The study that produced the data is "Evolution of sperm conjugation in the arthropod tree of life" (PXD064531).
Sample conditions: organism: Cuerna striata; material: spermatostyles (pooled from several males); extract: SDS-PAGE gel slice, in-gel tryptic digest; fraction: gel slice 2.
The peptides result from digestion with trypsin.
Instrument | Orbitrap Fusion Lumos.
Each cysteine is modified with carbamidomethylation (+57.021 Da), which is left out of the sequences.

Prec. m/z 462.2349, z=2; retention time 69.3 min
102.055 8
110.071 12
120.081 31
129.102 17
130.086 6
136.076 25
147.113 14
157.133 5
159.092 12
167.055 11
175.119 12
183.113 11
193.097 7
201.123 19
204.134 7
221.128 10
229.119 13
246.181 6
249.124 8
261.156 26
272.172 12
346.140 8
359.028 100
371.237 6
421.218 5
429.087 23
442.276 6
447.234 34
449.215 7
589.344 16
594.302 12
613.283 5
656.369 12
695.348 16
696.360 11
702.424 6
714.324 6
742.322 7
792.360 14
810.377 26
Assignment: LDTFWGGK
Match probability: 99%
Modified residues: none; Molecular formula: C44H62N10O12; Calculated monoisotopic mass: 922.4549 Da; Intensity explained: 42%; Bond coverage: 7 of 7
Interpreted peaks:
* 147.113 = y1
* 204.134 = y2
* 261.156 = y3
* 447.234 = y4
* 594.302 = y5
* 695.348 = y6
* 810.377 = y7
* 229.119 = b2
* 129.102 = y1-H2O
* 130.086 = y1-NH3
* 792.360 = y7-H2O
* 201.123 = a2
* 120.081 = imm(F)
* 159.092 = imm(W)